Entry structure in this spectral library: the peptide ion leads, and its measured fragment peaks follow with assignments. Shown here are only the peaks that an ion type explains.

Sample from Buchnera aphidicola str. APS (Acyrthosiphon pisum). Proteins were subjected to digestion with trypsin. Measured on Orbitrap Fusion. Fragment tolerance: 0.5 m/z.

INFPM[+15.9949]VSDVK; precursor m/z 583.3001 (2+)
pico 120.1 intens. 274 (immonium F)
pico 129.1 intens. 344 (y1-H2O)
pico 147.1 intens. 306 (y1)
pico 200.2 intens. 276 (a2)
pico 211.1 intens. 245 (b2-NH3)
pico 228.1 intens. 924 (b2)
pico 246.2 intens. 378 (y2)
pico 344.2 intens. 146 (y3-NH3)
pico 361.3 intens. 112 (y3)
pico 375.2 intens. 163 (b3)
pico 396.3 intens. 467 (y7(2+))
pico 547.3 intens. 266 (y5)
pico 694.4 intens. 164 (y6)
pico 791.5 intens. 999 (y7)
pico 792.5 intens. 210 (y7 13C)
pico 938.5 intens. 358 (y8)
pico 939.5 intens. 95 (y8 13C)
pico 1035.5 intens. 91 (y9-NH3)
pico 1052.6 intens. 121 (y9)
Estimated probability: 0.99

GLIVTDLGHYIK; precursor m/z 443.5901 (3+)
pico 110.2 intens. 41 (immonium H)
pico 129.1 intens. 109 (y1-H2O)
pico 136.1 intens. 62 (immonium Y)
pico 143.1 intens. 999 (a2)
pico 147.1 intens. 170 (y1)
pico 171.1 intens. 227 (b2)
pico 260.2 intens. 52 (y2)
pico 284.2 intens. 66 (b3)
pico 365.9 intens. 101 (y6(2+))
pico 423.3 intens. 243 (y3)
pico 424.4 intens. 37 (y3 13C)
pico 474.0 intens. 211 (y8(2+))
pico 523.4 intens. 66 (y9(2+))
pico 560.4 intens. 69 (y4)
pico 617.4 intens. 228 (y5)
pico 618.4 intens. 74 (y5 13C)
pico 730.5 intens. 257 (y6)
pico 731.5 intens. 110 (y6 13C)
pico 845.6 intens. 260 (y7)
pico 846.6 intens. 97 (y7 13C)
pico 946.6 intens. 375 (y8)
pico 947.5 intens. 211 (y8 13C)
pico 1045.7 intens. 43 (y9)
Estimated probability: 0.99

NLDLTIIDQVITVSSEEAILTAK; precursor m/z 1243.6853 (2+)
pico 228.2 intens. 491 (b2)
pico 343.2 intens. 405 (b3)
pico 432.3 intens. 453 (y4)
pico 539.4 intens. 915 (b5-H2O)
pico 652.4 intens. 723 (b6-H2O)
pico 745.5 intens. 401 (y7)
pico 783.6 intens. 394 (b7)
pico 898.4 intens. 448 (b8)
pico 961.6 intens. 380 (y9)
pico 1026.4 intens. 684 (b9)
pico 1048.6 intens. 999 (y10)
pico 1147.7 intens. 452 (y11)
pico 1248.7 intens. 835 (y12)
pico 1249.7 intens. 377 (y12 13C)
pico 1361.9 intens. 776 (y13)
Estimated probability: 0.99

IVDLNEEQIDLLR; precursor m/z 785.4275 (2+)
pico 175.1 intens. 314 (y1)
pico 185.1 intens. 999 (a2)
pico 213.1 intens. 689 (b2)
pico 288.1 intens. 378 (y2)
pico 328.2 intens. 590 (b3)
pico 383.3 intens. 282 (y3-H2O)
pico 401.4 intens. 423 (y3)
pico 413.3 intens. 247 (a4)
pico 441.5 intens. 234 (b4)
pico 516.4 intens. 298 (y4)
pico 740.5 intens. 273 (y6-NH3)
pico 757.4 intens. 591 (y6)
pico 886.6 intens. 847 (y7)
pico 1015.7 intens. 391 (y8)
pico 1129.7 intens. 714 (y9)
pico 1130.8 intens. 257 (y9 13C)
pico 1357.8 intens. 810 (y11)
Estimated probability: 0.99

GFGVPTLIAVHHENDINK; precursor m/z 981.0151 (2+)
pico 120.2 intens. 161 (immonium F)
pico 129.1 intens. 601 (y1-H2O)
pico 177.2 intens. 199 (a2)
pico 205.2 intens. 326 (b2)
pico 244.1 intens. 121 (b3-H2O or y2-NH3)
pico 261.3 intens. 273 (y2)
pico 262.1 intens. 999 (b3)
pico 333.3 intens. 448 (a4)
pico 361.3 intens. 137 (b4)
pico 603.5 intens. 126 (y5)
pico 644.4 intens. 125 (a7)
pico 645.6 intens. 143 (y11(2+))
pico 732.3 intens. 152 (y6)
pico 801.3 intens. 809 (y14(2+))
pico 869.5 intens. 311 (y7)
pico 870.4 intens. 213 (y7 13C)
pico 879.3 intens. 172 (y16(2+))
pico 1006.6 intens. 268 (y8)
pico 1007.7 intens. 184 (y8 13C)
pico 1176.8 intens. 151 (y10)
Estimated probability: 0.99

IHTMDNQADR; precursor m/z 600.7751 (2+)
pico 110.2 intens. 218 (immonium H)
pico 175.1 intens. 302 (y1)
pico 223.2 intens. 182 (a2)
pico 251.1 intens. 614 (b2)
pico 352.2 intens. 95 (b3)
pico 535.4 intens. 544 (y9-H2O(2+))
pico 544.4 intens. 347 (y9(2+))
pico 591.9 intens. 458 (parent-H2O(2+))
pico 603.3 intens. 281 (y5)
pico 604.3 intens. 76 (y5 13C)
pico 718.4 intens. 149 (y6)
pico 849.4 intens. 309 (y7)
pico 850.4 intens. 93 (y7 13C)
pico 932.4 intens. 182 (y8-H2O)
pico 933.5 intens. 92 (y8-H2O 13C)
pico 950.4 intens. 999 (y8)
pico 951.4 intens. 254 (y8 13C)
Estimated probability: 0.99